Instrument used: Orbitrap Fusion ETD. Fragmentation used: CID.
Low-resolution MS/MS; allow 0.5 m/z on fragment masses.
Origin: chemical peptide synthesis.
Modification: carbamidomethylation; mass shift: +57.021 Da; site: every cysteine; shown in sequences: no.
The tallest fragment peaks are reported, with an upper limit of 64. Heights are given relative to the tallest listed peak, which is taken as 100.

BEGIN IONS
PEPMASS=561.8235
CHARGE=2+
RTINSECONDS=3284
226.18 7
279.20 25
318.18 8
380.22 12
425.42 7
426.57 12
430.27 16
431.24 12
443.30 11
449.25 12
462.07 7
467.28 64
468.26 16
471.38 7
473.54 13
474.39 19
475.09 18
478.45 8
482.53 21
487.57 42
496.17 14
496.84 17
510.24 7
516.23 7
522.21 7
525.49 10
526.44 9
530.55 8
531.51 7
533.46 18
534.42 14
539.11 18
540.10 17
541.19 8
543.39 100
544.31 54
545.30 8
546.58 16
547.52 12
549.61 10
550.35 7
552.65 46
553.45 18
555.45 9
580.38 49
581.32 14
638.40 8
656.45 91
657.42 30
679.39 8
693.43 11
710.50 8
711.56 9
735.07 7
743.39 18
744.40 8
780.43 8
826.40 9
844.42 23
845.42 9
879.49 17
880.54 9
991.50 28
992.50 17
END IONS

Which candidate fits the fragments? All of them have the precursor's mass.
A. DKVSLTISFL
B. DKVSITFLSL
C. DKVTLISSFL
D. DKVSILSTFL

Final answer: D, DKVSILSTFL.

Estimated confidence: almost certain
What each peak is:
- 543.39: b5
- 656.45: b6
- 467.28: y4
- 580.38: y5
- 552.65: prec-H2O(2+)
- 657.42: b6 iso1
- 991.50: b9
- 279.20: y2
- 844.42: b8
- 743.39: b7
- 992.50: b9 iso1
- 879.49: y8
- 468.26: y4 iso1
- 430.27: b4
- 581.32: y5 iso1
- 380.22: y3
- 449.25: y4-H2O
- 693.43: y6
- 845.42: b8 iso1
- 826.40: b8-H2O
- 880.54: y8 iso1
- 638.40: b6-H2O
- 744.40: b7 iso1
- 780.43: y7
- 226.18: b2-H2O